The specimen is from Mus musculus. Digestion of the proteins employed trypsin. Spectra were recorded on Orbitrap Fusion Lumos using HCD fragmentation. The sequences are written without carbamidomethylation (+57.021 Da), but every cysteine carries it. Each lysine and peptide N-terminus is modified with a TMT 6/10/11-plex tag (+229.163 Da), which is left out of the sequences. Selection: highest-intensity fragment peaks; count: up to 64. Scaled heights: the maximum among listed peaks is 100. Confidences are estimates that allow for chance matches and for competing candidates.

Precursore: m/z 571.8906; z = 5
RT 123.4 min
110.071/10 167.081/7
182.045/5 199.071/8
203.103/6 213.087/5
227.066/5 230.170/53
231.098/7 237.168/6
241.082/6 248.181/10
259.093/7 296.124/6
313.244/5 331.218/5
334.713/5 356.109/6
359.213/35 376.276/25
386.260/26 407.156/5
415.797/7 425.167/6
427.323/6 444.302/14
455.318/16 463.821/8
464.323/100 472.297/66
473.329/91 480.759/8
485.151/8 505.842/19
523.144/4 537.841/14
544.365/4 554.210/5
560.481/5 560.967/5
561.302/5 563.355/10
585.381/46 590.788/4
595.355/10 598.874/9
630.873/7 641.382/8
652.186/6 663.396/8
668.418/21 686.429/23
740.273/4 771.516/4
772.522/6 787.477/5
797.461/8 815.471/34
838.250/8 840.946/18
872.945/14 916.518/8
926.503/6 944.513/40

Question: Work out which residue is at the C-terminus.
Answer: That is lysine (K).

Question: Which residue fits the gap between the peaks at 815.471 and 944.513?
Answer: For a gap of 129.042, the match is glutamate (E), with residue mass 129.043.

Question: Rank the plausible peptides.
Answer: EIITEEPS(ph)EEEADM(ox)PKPK (prob. 99%)

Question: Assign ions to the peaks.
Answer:
* 203.103 = int TE-CO
* 213.087 = int TE-H2O
* 230.170 = whole tag
* 231.098 = int TE
* 237.168 = y2++
* 241.082 = int EE-H2O
* 259.093 = int EE
* 331.218 = a1
* 359.213 = b1
* 376.276 = y1
* 415.797 = y3++
* 444.302 = a2
* 455.318 = y2-H2O
* 464.323 = y4++
* 472.297 = b2
* 473.329 = y2
* 505.842 = y5-CH4SO++
* 523.144 = int EEPS(ph)
* 537.841 = y5++
* 563.355 = y6-CH4SO++
* 585.381 = b3
* 595.355 = y6++
* 598.874 = y7-CH4SO++
* 630.873 = y7++
* 652.186 = int PS(ph)EEE
* 668.418 = b4-H2O
* 686.429 = b4
* 787.477 = a5
* 797.461 = b5-H2O
* 815.471 = b5
* 916.518 = a6
* 926.503 = b6-H2O
* 944.513 = b6

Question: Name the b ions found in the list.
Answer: b1, b2, b3, b4, b5 and b6.